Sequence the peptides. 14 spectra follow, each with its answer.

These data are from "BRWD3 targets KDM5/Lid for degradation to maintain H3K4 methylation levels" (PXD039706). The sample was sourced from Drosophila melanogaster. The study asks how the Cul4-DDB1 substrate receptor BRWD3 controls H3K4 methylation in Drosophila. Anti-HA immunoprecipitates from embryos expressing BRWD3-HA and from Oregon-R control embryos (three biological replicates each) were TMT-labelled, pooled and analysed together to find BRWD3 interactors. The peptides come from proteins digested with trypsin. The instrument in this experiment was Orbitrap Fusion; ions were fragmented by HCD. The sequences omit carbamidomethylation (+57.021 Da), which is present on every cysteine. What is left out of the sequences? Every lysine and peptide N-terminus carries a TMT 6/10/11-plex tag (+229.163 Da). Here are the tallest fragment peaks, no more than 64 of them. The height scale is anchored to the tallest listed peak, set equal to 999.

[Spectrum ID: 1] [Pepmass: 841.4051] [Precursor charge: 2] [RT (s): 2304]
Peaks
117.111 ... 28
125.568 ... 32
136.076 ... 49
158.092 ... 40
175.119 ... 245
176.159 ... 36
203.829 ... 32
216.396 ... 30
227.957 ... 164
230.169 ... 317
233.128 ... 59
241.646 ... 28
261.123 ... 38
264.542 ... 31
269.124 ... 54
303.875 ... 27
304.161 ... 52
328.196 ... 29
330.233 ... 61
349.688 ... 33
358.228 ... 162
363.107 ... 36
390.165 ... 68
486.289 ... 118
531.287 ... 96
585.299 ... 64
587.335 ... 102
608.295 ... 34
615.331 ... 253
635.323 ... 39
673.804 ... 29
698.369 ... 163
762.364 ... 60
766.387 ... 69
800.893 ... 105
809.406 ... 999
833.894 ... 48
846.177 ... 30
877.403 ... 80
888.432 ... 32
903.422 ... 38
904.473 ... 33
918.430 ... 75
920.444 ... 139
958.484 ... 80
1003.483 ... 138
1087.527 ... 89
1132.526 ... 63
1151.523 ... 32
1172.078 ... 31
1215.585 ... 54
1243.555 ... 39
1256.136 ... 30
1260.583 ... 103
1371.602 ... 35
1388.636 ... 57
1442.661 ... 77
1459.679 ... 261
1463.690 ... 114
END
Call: QQEM(ox)PYEQVER
Match probability: 99%
Molecular formula: C68[13C]4H113N18[15N]O25S | Explained intensity: 64% | Protein: Tiggrin (Tig, Q9VMD9)
Peak annotations: 136.076 imm. Y, 158.092 y1-17, 175.119 y1, 230.169 whole tag, 304.161 y2, 330.233 a1, 358.228 b1, 390.165 internal PYE, 486.289 b2, 531.287 y4, 587.335 a3, 615.331 b3, 698.369 b4-64, 762.364 b4, 809.406 precursor-64^2, 903.422 y7-17, 920.444 y7, 958.484 b6-64, 1003.483 y8-64, 1087.527 b7-64, 1132.526 y9-64, 1151.523 b7, 1215.585 b8-64, 1260.583 y10-64

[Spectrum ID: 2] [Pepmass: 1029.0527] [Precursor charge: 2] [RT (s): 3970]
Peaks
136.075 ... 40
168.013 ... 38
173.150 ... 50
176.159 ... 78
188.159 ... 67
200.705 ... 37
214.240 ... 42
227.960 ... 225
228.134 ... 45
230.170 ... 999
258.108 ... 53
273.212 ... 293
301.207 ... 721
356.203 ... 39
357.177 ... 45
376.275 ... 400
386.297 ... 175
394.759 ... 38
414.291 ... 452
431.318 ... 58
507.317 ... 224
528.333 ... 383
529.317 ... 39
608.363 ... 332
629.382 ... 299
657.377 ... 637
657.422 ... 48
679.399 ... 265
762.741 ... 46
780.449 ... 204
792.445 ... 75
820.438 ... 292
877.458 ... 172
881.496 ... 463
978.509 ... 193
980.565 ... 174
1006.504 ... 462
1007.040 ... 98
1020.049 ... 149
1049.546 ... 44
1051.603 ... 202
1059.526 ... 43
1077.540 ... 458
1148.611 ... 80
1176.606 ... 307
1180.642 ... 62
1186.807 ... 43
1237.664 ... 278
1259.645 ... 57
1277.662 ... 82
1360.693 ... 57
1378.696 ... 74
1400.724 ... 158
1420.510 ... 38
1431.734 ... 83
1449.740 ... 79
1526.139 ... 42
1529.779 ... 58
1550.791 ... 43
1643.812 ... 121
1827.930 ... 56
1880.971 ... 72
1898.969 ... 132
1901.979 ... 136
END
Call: AINEYGEAVTTATMK
Match probability: 99%
Molecular formula: C84[13C]8H151N19[15N]2O29S | Explained intensity: 87%
Peak annotations: 136.075 imm. Y, 228.134 internal IN, 230.170 whole tag, 258.108 internal GEA, 273.212 a1, 301.207 b1, 357.177 internal INE, 376.275 y1, 386.297 a2, 414.291 b2, 507.317 y2, 528.333 b3, 608.363 y3, 629.382 a4, 657.377 b4, 679.399 y4, 780.449 y5, 792.445 a5, 820.438 b5, 877.458 b6, 881.496 y6, 978.509 a7, 980.565 y7, 1006.504 b7, 1020.049 precursor-18^2, 1049.546 a8, 1051.603 y8, 1059.526 b8-18, 1077.540 b8, 1148.611 a9, 1176.606 b9, 1180.642 y9, 1237.664 y10, 1259.645 b10-18, 1277.662 b10, 1360.693 b11-18, 1378.696 b11, 1400.724 y11, 1431.734 b12-18, 1449.740 b12, 1529.779 y12, 1550.791 b13, 1643.812 y13

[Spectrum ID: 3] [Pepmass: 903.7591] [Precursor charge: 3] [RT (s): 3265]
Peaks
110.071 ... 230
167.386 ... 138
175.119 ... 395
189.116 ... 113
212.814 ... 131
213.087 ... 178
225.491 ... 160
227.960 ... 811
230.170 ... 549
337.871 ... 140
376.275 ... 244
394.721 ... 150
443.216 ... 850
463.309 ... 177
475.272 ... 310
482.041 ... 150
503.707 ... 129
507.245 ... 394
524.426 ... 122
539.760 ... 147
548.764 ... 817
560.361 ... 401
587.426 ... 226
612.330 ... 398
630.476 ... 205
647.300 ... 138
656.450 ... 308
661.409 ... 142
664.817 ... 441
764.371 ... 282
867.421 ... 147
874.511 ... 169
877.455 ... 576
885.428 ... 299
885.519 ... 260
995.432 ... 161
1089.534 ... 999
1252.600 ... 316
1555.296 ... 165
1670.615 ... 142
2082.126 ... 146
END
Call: SSAHTGDQTVDEYPDISGICTAR
Match probability: 90%
Molecular formula: C109[13C]4H178N31[15N]O43S | Explained intensity: 59%
Peak annotations: 110.071 imm. H, 175.119 y1, 213.087 internal PD, 230.170 whole tag, 443.216 b7^2, 475.272 b3, 507.245 b8^2, 548.764 b9-18^2, 612.330 b4, 664.817 b11^2, 764.371 y7, 867.421 b7-18, 877.455 y8, 885.428 b7, 1089.534 y10, 1252.600 y11

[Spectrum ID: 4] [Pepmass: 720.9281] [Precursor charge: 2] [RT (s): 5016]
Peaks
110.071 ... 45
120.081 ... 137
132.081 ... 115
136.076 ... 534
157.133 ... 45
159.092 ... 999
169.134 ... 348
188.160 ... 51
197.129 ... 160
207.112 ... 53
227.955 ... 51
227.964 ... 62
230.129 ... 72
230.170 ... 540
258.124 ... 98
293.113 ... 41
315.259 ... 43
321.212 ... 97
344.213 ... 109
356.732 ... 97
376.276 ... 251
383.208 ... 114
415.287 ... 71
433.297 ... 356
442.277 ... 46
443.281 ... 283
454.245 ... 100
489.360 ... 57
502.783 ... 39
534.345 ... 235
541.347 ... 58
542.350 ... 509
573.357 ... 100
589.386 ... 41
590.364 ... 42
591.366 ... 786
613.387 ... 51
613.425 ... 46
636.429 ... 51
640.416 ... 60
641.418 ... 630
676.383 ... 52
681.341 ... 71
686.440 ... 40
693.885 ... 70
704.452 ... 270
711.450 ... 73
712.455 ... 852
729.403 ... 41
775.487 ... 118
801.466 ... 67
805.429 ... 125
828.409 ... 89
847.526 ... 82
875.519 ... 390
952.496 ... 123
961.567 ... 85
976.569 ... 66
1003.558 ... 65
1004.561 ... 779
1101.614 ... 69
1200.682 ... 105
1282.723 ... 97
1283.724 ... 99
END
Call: LGEFEFIK
Match probability: 90%
Molecular formula: C64[13C]8H111N11[15N]2O17 | Explained intensity: 12% | Protein: Inositol hexakisphosphate and diphosphoinositol-pentakisphosphate kinase (l(1)G0196, Q9VR59)
Peak annotations: 120.081 imm. F, 230.170 whole tag, 315.259 a1, 376.276 y1, 489.360 y2, 636.429 y3, 676.383 b4, 805.429 b5, 952.496 b6

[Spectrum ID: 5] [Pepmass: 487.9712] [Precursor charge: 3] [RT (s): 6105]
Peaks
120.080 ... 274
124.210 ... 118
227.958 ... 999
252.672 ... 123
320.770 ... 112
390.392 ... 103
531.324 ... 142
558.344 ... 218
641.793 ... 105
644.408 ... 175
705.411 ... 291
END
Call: GTVAFIIGSLVR
Match probability: 90%
Molecular formula: C65[13C]4H117N16[15N]O17 | Explained intensity: 41%
Peak annotations: 120.080 imm. F, 531.324 y5, 558.344 b4, 644.408 y6, 705.411 b5

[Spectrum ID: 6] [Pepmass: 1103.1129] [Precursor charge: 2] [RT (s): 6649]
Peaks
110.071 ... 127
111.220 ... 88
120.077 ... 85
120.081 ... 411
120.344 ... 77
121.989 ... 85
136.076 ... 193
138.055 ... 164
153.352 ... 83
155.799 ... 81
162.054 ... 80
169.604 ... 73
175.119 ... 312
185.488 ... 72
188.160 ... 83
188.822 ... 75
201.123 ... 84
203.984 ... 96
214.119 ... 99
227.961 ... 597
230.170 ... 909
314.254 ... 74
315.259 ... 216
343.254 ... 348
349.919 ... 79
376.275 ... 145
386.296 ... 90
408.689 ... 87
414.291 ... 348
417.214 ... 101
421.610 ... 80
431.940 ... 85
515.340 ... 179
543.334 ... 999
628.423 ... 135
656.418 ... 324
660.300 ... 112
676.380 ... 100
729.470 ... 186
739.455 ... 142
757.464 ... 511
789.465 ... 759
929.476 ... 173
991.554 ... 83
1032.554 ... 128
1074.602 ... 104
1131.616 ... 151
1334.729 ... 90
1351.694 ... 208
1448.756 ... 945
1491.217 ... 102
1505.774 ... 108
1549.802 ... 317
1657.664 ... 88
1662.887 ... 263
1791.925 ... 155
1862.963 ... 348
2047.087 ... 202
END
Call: IAELTPGYVGADLMALVSR
Match probability: 99%
Molecular formula: C96[13C]4H166N23[15N]O29S | Explained intensity: 68% | Protein: Smallminded, isoform A (smid, Q9VS62)
Peak annotations: 136.076 imm. Y, 175.119 y1, 230.170 whole tag, 315.259 a1, 343.254 b1, 386.296 a2, 414.291 b2, 417.214 internal PGYV, 515.340 a3, 543.334 b3, 628.423 a4, 656.418 b4, 676.380 y6, 729.470 a5, 739.455 b5-18, 757.464 b5, 789.465 y7, 1032.554 y10, 1074.602 b8, 1131.616 y11, 1351.694 y13, 1448.756 y14, 1549.802 y15, 1662.887 y16, 1791.925 y17, 1862.963 y18

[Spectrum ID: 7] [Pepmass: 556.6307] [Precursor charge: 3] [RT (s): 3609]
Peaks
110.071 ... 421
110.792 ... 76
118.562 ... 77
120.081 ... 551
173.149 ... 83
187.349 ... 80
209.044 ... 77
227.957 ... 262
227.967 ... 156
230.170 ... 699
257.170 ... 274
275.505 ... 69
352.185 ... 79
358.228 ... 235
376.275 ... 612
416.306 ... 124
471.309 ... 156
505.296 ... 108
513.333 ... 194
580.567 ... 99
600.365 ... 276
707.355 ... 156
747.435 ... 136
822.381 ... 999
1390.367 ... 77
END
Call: QFSDDVFSHK
Match probability: 99%
Molecular formula: C70[13C]8H116N16[15N]2O22 | Explained intensity: 77% | Protein: Pericentrin-like protein, isoform F (Plp, Q400N2)
Peak annotations: 110.071 imm. H, 120.081 imm. F, 230.170 whole tag, 257.170 y2^2, 358.228 b1, 376.275 y1, 505.296 b2, 513.333 y2, 600.365 y3, 707.355 b4, 747.435 y4, 822.381 b5

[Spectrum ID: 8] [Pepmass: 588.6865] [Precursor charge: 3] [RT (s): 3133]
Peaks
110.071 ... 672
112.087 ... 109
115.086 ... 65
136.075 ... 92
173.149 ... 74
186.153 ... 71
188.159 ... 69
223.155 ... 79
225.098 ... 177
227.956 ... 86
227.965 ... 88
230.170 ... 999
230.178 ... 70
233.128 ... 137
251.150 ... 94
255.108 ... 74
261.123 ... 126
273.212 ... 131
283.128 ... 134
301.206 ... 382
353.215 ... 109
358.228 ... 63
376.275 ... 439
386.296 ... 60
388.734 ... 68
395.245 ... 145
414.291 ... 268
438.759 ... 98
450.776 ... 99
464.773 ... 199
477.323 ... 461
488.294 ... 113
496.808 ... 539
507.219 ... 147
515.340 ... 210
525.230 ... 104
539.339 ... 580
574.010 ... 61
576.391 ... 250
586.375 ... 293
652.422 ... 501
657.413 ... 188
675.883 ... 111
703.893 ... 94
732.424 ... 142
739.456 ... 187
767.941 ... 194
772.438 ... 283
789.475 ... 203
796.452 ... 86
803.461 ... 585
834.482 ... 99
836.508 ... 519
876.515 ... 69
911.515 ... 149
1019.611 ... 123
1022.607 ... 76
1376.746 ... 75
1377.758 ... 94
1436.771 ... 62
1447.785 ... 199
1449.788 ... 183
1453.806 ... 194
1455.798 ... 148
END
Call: AITAADRPYVTK
Match probability: 99%
Molecular formula: C74[13C]8H136N18[15N]2O22 | Explained intensity: 49% | Protein: Spectrin alpha chain (alpha-Spec, P13395)
Peak annotations: 112.087 imm. R-17, 136.075 imm. Y, 230.170 whole tag, 273.212 a1, 301.206 b1, 376.275 y1, 386.296 a2, 414.291 b2, 464.773 b7^2, 477.323 y2, 488.294 y6-17^2, 496.808 y6^2, 515.340 b3, 576.391 y3, 586.375 b4, 657.413 b5, 675.883 y10^2, 732.424 y11^2, 739.456 y4, 772.438 b6, 836.508 y5, 911.515 b7-17

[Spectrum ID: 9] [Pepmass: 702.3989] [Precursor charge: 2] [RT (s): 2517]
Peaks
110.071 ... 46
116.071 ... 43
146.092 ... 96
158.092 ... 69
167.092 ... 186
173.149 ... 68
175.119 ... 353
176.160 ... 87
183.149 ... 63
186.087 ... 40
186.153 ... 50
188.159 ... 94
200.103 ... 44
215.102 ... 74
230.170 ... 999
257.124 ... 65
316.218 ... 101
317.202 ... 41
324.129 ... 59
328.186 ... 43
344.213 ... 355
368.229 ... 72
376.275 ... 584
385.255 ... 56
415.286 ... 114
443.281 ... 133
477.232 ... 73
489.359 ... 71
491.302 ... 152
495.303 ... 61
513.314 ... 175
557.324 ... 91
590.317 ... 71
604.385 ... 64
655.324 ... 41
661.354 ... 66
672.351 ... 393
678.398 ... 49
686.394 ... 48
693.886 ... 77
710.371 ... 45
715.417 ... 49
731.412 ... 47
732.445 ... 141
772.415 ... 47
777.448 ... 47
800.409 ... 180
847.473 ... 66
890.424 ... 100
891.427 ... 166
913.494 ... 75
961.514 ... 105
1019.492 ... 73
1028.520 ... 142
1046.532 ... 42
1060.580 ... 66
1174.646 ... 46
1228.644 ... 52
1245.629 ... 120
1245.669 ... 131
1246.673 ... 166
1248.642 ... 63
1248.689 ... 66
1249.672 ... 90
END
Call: NVNDQIDK
Match probability: 99%
Molecular formula: C54[13C]8H104N14[15N]2O20 | Explained intensity: 53% | Protein: MICOS complex subunit Mic60 (Mitofilin, P91928)
Peak annotations: 230.170 whole tag, 316.218 a1, 344.213 b1, 376.275 y1, 415.286 a2, 443.281 b2, 491.302 y2, 557.324 b3, 604.385 y3, 655.324 b4-17, 672.351 b4, 693.886 precursor-17^2, 715.417 y4-17, 732.445 y4, 772.415 a5, 800.409 b5, 847.473 y5, 913.494 b6, 961.514 y6, 1028.520 b7, 1060.580 y7

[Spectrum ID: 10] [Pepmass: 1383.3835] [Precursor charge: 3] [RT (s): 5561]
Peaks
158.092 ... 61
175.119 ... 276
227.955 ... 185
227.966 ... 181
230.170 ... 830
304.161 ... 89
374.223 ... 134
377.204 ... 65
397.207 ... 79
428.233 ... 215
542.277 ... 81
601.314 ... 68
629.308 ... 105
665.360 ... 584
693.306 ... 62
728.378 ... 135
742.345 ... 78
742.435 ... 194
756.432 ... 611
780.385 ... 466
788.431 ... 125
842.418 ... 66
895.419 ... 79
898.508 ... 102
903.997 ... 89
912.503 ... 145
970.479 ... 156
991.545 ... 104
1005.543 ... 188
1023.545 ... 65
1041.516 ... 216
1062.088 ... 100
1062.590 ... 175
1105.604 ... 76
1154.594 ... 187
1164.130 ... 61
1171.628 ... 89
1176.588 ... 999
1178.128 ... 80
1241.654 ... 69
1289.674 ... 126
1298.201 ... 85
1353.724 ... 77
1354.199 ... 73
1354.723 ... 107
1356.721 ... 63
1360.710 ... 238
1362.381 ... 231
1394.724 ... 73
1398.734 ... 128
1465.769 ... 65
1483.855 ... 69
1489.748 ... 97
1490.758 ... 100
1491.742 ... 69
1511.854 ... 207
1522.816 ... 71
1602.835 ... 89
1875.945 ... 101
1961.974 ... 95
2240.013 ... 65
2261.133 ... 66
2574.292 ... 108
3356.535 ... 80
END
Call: M(ox)DNSVNQALKPSQWLSGSQLEAIPALDDFTIER
Match probability: 99%
Molecular formula: C176[13C]8H293N45[15N]2O59S | Explained intensity: 59% | Protein: Vitellogenin-1 (Yp1, P02843)
Peak annotations: 158.092 y1-17, 175.119 y1, 230.170 whole tag, 304.161 y2, 377.204 b1, 397.207 internal PALD, 428.233 b2-64, 542.277 b3-64, 629.308 b4-64, 665.360 y5, 693.306 b4, 728.378 b5-64, 780.385 y6, 788.431 b10^2, 842.418 b6-64, 895.419 y7, 970.479 b7-64, 1041.516 b8-64, 1154.594 b9-64, 1176.588 y10, 1289.674 y11, 1360.710 y12, 1394.724 b21^2, 1465.769 y24^2, 1489.748 y13, 1490.758 y13 iso1, 1511.854 b10-64, 1602.835 y14, 1961.974 y18, 2261.133 y20

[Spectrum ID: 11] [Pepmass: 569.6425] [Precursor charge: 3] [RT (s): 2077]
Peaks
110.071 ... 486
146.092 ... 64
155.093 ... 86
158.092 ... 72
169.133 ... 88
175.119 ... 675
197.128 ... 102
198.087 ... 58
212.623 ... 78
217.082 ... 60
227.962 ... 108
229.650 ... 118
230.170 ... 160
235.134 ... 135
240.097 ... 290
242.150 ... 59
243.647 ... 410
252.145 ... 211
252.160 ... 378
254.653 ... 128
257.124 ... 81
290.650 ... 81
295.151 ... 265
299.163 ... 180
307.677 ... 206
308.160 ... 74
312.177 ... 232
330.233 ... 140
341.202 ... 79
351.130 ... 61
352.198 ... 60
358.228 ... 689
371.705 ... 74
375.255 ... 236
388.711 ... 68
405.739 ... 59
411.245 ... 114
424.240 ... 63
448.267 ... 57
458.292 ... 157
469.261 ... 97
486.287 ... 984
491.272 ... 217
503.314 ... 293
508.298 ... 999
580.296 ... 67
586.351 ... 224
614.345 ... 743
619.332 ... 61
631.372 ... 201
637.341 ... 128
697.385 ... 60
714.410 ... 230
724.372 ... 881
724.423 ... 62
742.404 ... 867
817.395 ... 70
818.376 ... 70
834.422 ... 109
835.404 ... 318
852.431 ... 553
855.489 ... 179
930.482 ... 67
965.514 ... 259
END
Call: QQQQLQSEPVHR
Match probability: 99%
Molecular formula: C69[13C]4H120N23[15N]O23 | Explained intensity: 72% | Protein: CAP, isoform R (CAP, Q966V0)
Peak annotations: 110.071 imm. H, 158.092 y1-17, 169.133 internal PV-28, 175.119 y1, 197.128 internal PV, 217.082 internal SE, 230.170 whole tag, 242.150 internal QL, 254.653 y4^2, 257.124 internal QQ, 295.151 y2-17, 312.177 y2, 330.233 a1, 358.228 b1, 411.245 y3, 458.292 a2, 469.261 b2-17, 486.287 b2, 491.272 y4-17, 508.298 y4, 586.351 a3, 614.345 b3, 619.332 y5-18, 637.341 y5, 714.410 a4, 724.372 y6, 742.404 b4, 834.422 y7-18, 835.404 y7-17, 852.431 y7, 855.489 b5, 965.514 y8

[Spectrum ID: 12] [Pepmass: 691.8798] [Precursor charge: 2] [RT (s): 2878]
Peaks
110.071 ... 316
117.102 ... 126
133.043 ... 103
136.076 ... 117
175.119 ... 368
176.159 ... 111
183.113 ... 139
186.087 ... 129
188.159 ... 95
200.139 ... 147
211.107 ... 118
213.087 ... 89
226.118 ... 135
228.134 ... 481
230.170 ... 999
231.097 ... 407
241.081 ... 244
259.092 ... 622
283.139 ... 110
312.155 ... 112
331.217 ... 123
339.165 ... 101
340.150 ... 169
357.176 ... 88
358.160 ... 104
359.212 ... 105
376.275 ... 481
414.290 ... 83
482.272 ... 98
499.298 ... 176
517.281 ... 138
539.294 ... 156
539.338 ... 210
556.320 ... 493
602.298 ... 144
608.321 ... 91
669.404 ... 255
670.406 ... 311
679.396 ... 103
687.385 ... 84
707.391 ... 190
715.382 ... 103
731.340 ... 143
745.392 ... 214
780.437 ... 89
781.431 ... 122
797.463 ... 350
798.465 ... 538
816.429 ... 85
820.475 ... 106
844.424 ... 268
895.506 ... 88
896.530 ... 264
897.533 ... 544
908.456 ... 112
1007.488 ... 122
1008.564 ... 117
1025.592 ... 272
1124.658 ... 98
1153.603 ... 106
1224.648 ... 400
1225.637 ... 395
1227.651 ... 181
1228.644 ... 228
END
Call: EEGGLEYK
Match probability: 90%
Molecular formula: C56[13C]8H101N11[15N]2O20 | Explained intensity: 23%
Peak annotations: 136.076 imm. Y, 230.170 whole tag, 331.217 a1, 359.212 b1, 376.275 y1, 517.281 a3, 539.338 y2, 602.298 b4, 687.385 a5, 715.382 b5, 816.429 a6, 820.475 y5-18, 844.424 b6, 895.506 y6, 1007.488 b7

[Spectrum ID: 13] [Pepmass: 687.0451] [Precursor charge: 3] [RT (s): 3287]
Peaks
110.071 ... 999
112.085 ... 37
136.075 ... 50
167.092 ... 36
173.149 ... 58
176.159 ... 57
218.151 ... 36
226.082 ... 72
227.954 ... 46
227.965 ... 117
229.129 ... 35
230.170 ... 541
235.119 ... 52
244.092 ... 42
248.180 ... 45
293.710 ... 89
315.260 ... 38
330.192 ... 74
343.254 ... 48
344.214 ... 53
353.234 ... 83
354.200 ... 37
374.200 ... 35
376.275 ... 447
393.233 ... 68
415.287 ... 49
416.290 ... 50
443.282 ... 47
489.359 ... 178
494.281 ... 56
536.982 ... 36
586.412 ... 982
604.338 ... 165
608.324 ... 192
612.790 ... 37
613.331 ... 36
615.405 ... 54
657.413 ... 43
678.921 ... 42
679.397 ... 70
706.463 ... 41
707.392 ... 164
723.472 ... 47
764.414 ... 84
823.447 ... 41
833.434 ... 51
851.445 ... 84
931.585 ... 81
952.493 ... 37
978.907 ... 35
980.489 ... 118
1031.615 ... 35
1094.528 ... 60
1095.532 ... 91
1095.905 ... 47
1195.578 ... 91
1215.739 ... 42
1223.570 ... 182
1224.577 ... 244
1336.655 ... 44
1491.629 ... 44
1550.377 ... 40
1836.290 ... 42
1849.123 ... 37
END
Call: YTNVGSENEIHPLK
Match probability: 99%
Molecular formula: C86[13C]8H149N21[15N]2O28 | Explained intensity: 73%
Peak annotations: 110.071 imm. H, 136.075 imm. Y, 226.082 internal EN-18, 230.170 whole tag, 235.119 internal HP, 244.092 internal EN, 293.710 y3^2, 376.275 y1, 393.233 b1, 489.359 y2, 494.281 b2, 586.412 y3, 608.324 b3, 679.397 a4, 707.392 b4, 723.472 y4, 764.414 b5, 823.447 a6, 833.434 b6-18, 851.445 b6, 952.493 a7, 980.489 b7, 1094.528 b8, 1195.578 a9, 1223.570 b9, 1224.577 b9 iso1, 1336.655 b10

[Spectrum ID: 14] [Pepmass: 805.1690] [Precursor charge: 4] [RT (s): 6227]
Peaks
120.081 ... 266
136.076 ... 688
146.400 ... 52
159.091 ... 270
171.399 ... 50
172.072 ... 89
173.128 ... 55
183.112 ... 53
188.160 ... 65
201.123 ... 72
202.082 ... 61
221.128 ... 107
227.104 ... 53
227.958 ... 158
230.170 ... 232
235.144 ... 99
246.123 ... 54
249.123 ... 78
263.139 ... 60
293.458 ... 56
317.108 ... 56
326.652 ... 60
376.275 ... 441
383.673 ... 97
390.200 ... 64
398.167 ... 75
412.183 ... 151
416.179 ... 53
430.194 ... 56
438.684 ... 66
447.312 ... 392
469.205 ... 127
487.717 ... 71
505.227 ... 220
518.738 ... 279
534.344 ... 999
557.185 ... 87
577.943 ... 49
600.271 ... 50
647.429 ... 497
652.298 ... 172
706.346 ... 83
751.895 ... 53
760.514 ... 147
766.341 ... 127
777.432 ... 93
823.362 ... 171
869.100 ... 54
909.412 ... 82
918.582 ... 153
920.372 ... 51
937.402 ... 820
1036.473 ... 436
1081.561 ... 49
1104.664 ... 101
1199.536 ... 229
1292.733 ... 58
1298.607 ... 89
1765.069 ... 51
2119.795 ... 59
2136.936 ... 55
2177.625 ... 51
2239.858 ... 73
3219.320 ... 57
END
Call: CDFNGNVYVVDNSLVTSWGTLLSAK
Match probability: 99%
Molecular formula: C138[13C]8H227N33[15N]2O44S | Explained intensity: 75% | Protein: Apolipophorins (apolpp, Q9V496)
Peak annotations: 120.081 imm. F, 136.076 imm. Y, 159.091 imm. W, 172.072 internal NG, 173.128 internal SL-28, 183.112 internal SL-18, 201.123 internal SL, 202.082 internal NS, 230.170 whole tag, 235.144 internal VY-28, 263.139 internal VY, 317.108 internal DNS, 376.275 y1, 390.200 b1, 416.179 internal VDNS, 430.194 internal DNSL, 447.312 y2, 505.227 b2, 534.344 y3, 647.429 y4, 652.298 b3, 760.514 y5, 766.341 b4, 823.362 b5, 909.412 a6, 918.582 y7, 920.372 b6-17, 937.402 b6, 1036.473 b7, 1104.664 y8, 1199.536 b8, 1292.733 y10, 1298.607 b9